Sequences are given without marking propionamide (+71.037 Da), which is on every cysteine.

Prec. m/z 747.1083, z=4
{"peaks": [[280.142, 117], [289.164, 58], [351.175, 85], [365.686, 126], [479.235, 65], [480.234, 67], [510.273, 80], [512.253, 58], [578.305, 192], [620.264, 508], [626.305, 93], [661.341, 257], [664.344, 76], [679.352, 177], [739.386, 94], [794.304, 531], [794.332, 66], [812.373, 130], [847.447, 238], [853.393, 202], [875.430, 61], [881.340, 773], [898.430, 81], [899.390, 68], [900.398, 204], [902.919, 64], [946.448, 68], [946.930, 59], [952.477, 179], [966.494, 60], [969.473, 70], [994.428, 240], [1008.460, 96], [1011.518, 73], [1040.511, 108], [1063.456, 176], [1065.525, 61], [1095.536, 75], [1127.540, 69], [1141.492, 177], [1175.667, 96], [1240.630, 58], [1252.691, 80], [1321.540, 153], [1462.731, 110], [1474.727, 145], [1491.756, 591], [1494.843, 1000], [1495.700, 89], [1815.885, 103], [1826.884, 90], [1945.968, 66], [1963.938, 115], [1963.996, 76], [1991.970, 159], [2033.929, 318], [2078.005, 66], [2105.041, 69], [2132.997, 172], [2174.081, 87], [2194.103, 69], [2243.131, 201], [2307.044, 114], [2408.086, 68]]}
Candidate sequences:
1) AHAAQVTCVAASPHKDSVFLSCSEDNR | 0.99
Formula: C124H197N39O43S2
Calculated mass: 2984.3869 Da
Precursor mass error: +5.8 ppm
Bonds covered: 16 of 26
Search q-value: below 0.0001
Observed mass: 2984.404 Da
Residues whose order the peaks leave open: A1-A3, P13-V18, S23-D25, N26-R27
Peak assignments: 289.16 = y2, 620.26 = y5, 794.30 = y6, 881.34 = y7, 994.43 = y8, 1141.49 = y9, 902.92 = y15++, 946.45 = y16++, 2033.93 = y18, 2133.00 = y19, 2307.04 = y20, 2408.09 = y21, 280.14 = b3, 351.18 = b4, 479.24 = b5, 578.31 = b6, 679.35 = b7, 853.39 = b8, 952.48 = b9, 512.25 = b10++, 1991.97 = b19, 2105.04 = b20, 1008.46 = y18-H2O++, 661.34 = b7-H2O, 1826.88 = b18-H2O, 2174.08 = b21-H2O, 664.34 = int(PHKDSV)

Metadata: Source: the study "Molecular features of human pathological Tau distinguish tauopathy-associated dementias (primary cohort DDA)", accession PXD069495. The sample was sourced from Homo sapiens. Sample details: material: cerebral cortex; clinical group: Alzheimer disease; extract: sarkosyl-insoluble fraction. The protease here was trypsin. The mass spectrometer was timsTOF Pro.